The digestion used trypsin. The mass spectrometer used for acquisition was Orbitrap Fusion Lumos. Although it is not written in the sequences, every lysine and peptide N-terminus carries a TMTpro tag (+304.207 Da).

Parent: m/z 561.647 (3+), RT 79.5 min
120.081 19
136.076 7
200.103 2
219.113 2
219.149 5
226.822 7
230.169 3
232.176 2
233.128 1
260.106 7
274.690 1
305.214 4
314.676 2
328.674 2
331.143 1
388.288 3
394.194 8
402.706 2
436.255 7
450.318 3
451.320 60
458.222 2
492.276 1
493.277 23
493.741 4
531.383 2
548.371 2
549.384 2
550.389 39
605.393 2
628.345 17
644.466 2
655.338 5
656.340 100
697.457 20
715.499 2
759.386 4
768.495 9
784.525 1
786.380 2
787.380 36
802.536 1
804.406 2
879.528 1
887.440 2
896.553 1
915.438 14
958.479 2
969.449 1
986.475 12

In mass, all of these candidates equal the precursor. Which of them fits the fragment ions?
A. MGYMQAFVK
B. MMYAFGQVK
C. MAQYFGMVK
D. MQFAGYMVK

Selected: A, MGYMQAFVK. Matching b and y ions: 11 for A, 3 for B, 3 for C and 3 for D.

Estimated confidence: firm
Peak labels: [(120.081, "imm(F)"), (136.076, "imm(Y)"), (200.103, "int. QA"), (219.113, "int. AF"), (260.106, "int. MQ"), (305.214, "whole tag"), (331.143, "int. MQA"), (436.255, "b1"), (451.320, "y1"), (493.277, "b2"), (550.389, "y2"), (628.345, "a3"), (656.340, "b3"), (697.457, "y3"), (759.386, "a4"), (768.495, "y4"), (787.380, "b4"), (879.528, "y5-NH3"), (887.440, "a5"), (896.553, "y5"), (915.438, "b5"), (958.479, "a6"), (969.449, "b6-NH3"), (986.475, "b6")]